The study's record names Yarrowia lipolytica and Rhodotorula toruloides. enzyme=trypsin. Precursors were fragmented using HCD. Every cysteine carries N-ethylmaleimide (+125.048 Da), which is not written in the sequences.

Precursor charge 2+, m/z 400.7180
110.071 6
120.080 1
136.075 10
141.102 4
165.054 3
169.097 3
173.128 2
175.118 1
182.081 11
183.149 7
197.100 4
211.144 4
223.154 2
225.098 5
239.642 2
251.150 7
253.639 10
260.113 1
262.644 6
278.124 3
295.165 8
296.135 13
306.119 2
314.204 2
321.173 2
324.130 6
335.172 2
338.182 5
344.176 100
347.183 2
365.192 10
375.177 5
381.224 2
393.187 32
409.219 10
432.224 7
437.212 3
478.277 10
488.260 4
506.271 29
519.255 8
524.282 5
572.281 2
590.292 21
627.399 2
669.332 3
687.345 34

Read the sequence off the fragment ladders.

The precursor appears at m/z 400.7180 with charge 2+; its neutral mass is 799.421 Da.

Stepping through the y ions from the C-terminus, beginning from water plus a proton (19.018):
y1 182.081: +163.063 = Y
y2 295.165: +113.084 = L/I
y3 432.224: +137.059 = H
y4 519.255: +87.031 = S
y5 590.292: +71.037 = A
y6 687.345: +97.053 = P
From the last y ion to the intact peptide (MH+): 113.08 = L/I

b ions read from the N-terminal end; the starting point is a proton (1.007):
b2 211.144: +210.137 = possibly L/I + P (order not shown)
b? 506.271: +295.127 = residues not identified by this step
Gap between the last b ion and the whole peptide (MH+, less water): 276.15 = possibly L/I + Y (order not shown)

It matches LPASHLY, which is 799.423 Da by calculation. The mass differences alone cannot distinguish L from I.

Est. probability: 99%
Labelled peaks: immonium H (110.071); immonium Y (136.075); int(PA-CO) (141.102); int(PA) (169.097); y1+ (182.081); a2+ (183.149); b2+ (211.144); int(HL-CO) (223.154); int(SH) (225.098); int(HL) (251.150); b5++ (253.639); int(ASH-H2O) (278.124); y2+ (295.165); int(ASH) (296.135); y6-H2O++ (335.172); int(SHL) (338.182); y6++ (344.176); int(PASH) (393.187); int(ASHL) (409.219); y3+ (432.224); a5+ (478.277); b5-H2O+ (488.260); b5+ (506.271); y4+ (519.255); y5-H2O+ (572.281); y5+ (590.292); y6-H2O+ (669.332); y6+ (687.345)